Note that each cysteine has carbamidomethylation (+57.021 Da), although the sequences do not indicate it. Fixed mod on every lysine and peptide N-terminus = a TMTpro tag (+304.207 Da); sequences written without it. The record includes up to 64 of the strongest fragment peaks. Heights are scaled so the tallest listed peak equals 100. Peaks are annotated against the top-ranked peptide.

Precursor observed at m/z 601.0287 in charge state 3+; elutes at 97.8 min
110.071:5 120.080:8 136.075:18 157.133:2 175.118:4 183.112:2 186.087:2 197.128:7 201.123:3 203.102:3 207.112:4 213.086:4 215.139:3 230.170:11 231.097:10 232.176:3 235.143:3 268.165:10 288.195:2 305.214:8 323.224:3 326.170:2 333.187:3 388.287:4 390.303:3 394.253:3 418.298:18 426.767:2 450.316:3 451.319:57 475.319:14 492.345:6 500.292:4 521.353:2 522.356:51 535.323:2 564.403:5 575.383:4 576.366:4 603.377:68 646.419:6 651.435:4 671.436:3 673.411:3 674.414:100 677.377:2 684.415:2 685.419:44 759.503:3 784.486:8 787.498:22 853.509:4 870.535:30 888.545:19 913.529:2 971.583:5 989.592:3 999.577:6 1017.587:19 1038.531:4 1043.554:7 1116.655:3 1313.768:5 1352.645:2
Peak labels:
451.319 → y1 +K
522.356 → y2 +A
685.419 → y3 +Y
784.486 → y4 +V
913.529 → y5 +E
418.298 → b1 +L
475.319 → b2 +G
603.377 → b3 +Q
674.414 → b4 +A
787.498 → b5 +L
888.545 → b6 +T
1017.587 → b7 +E
1116.655 → b8 +V
870.535 → b6-H2O
999.577 → b7-H2O
390.303 → a1
575.383 → a3
646.419 → a4
759.503 → a5
989.592 → a7
186.087 → int. GQ
197.128 → int. LT-H2O
203.102 → int. TE-CO
213.086 → int. TE-H2O
215.139 → int. LT
231.097 → int. TE
136.075 → Imm-Y
305.214 → intact tag
Top hit: LGQALTEVYAK
Match probability: 0.99
Alternatives: none close
Modified residues: only the fixed ones | Elemental formula: C70[13C]14H139N15[15N]4O23 | Calculated mass: 1800.0642 Da | Bond coverage: 10 of 10 | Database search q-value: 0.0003 | Source protein: Vigilin (Hdlbp, Q8VDJ3) | Position in protein: 350-360 | Measured neutral mass: 1800.064 Da | Residues whose order the peaks leave open: none

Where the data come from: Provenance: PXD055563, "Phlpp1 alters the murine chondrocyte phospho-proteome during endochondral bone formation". The sample under study is from Mus musculus. The sample: material: chondrocytes; extract: total protein (unenriched); fraction: 02. Proteins were cut into peptides with trypsin. MS instrument: Orbitrap Fusion Lumos.